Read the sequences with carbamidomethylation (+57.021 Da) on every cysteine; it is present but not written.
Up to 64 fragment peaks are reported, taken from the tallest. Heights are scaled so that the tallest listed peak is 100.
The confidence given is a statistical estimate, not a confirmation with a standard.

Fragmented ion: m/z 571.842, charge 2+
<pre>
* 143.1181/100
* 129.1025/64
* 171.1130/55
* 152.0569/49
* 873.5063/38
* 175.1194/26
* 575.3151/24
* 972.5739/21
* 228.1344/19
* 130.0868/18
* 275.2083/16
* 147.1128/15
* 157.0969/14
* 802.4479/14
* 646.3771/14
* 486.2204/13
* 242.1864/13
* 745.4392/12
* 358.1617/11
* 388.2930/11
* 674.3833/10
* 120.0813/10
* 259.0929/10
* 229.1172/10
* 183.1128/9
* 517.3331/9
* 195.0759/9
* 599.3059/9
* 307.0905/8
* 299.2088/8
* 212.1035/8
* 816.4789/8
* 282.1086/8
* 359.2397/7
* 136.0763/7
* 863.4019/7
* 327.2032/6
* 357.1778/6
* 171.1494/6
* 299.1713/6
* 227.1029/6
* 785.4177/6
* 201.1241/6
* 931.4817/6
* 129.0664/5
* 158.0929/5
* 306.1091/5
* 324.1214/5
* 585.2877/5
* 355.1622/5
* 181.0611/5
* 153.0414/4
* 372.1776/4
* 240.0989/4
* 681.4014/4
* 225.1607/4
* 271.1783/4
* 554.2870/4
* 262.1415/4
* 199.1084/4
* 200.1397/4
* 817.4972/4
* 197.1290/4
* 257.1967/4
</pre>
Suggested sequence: AVVGAVEELKK
Conf.: 0.99
Lower-ranked matches: none found
PTMs: none
Formula: C51H91N13O16
Calculated monoisotopic mass: 1141.6707 Da
Matched intensity: 61%
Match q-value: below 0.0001
Precursor neutral mass: 1141.669 Da
Residues whose order the peaks leave open: A1-V2
Matched peaks: GA internal at 129.0664 | y1-H2O at 129.1025 | y1-NH3 at 130.0868 | a2 at 143.1181 | y1 at 147.1128 | VG internal at 157.0969 | b2 at 171.1130 | VE-CO internal at 201.1241 | VGA internal at 228.1344 | VE internal at 229.1172 | a3 at 242.1864 | y2-H2O at 257.1967 | EE internal at 259.0929 | y2 at 275.2083 | a4 at 299.2088 | b4 at 327.2032 | GAVE internal at 357.1778 | VEE internal at 358.1617 | EEL internal at 372.1776 | y3 at 388.2930 | y4 at 517.3331 | y5 at 646.3771 | y6 at 745.4392 | y7 at 816.4789 | y8 at 873.5063 | y9 at 972.5739

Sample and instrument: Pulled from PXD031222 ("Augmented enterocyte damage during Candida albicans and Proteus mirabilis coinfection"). Species listed for the study: Candida albicans and Proteus mirabilis HI4320. Experimental condition: strain: HI4320; medium: KBM cell culture medium; treatment: none (unconditioned medium); time: 5 h. Proteins were cut into peptides with trypsin. Which instrument? Q Exactive HF.